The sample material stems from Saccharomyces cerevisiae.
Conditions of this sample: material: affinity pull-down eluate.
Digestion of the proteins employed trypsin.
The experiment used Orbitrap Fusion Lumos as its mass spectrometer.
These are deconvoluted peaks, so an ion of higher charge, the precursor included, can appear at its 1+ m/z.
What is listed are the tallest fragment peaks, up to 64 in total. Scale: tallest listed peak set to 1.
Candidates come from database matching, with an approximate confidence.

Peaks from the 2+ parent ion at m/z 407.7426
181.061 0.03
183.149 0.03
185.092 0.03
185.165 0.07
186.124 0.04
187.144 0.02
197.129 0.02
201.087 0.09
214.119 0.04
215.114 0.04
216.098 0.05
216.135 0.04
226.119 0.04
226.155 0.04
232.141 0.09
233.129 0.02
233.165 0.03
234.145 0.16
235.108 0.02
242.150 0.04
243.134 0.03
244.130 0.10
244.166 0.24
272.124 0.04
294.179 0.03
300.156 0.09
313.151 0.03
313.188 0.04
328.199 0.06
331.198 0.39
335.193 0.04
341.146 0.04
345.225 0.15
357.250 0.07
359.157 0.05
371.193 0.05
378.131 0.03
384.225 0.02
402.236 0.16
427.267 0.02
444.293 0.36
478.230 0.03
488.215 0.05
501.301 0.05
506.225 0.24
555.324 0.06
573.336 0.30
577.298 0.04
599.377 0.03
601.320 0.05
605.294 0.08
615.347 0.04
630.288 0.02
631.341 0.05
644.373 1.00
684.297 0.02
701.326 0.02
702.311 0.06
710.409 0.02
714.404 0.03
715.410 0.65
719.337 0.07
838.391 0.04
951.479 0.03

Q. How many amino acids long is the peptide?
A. Its length is 8 residues.

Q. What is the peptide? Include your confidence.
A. VAAEVLGR (prob. 0.99)

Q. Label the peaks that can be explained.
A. 201.087 -> internal AE; 215.114 -> y2-NH3; 232.141 -> y2; 242.150 -> b3; 272.124 -> internal AAE; 300.156 -> internal AEV; 328.199 -> y3-NH3; 345.225 -> y3; 371.193 -> b4; 427.267 -> y4-NH3; 444.293 -> y4; 555.324 -> y5-H2O; 573.336 -> y5; 644.373 -> y6; 715.410 -> y7

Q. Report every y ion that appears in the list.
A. y2, y3, y4, y5, y6 and y7.

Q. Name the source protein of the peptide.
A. Regulator of Ty1 transposition protein 103 (RTT103, Q05543), residues 86 to 93.

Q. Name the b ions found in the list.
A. b3 and b4.